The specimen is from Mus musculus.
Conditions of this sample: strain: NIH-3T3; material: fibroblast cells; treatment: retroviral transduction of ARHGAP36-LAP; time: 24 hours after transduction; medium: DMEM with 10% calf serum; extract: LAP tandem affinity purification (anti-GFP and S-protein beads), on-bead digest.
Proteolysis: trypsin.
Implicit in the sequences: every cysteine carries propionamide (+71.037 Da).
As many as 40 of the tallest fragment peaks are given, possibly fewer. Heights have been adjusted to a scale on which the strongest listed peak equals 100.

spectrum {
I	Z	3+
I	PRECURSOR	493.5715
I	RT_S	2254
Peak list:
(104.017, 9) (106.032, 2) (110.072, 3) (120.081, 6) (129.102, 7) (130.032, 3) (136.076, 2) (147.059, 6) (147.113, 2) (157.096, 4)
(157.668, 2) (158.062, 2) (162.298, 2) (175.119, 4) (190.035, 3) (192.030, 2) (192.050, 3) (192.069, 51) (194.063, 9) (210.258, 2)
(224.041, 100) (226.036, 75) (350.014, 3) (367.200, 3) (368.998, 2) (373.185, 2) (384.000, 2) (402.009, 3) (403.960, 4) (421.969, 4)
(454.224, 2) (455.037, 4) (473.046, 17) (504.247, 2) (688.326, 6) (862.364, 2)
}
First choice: M(+15.99)KVELCSFSGYK, probability 0.90
Modified residues: oxidation on M1; Precursor error: -1.3 ppm; Share of listed intensity explained: 9%; Cleavages seen: 6 of 11; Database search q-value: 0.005; Protein: Large ribosomal subunit protein eL24 (Rpl24, Q8BP67); Protein's organism: Mus musculus; Order not shown by the fragments: M1-E4, S7-F8, G10-Y11
Fragment assignments: 120.081 = Imm-F, 129.102 = y1-H2O+, 136.076 = Imm-Y, 147.113 = y1+, 367.200 = y3+, 454.224 = y4+, 504.247 = b4+, 688.326 = y6+, 862.364 = y7+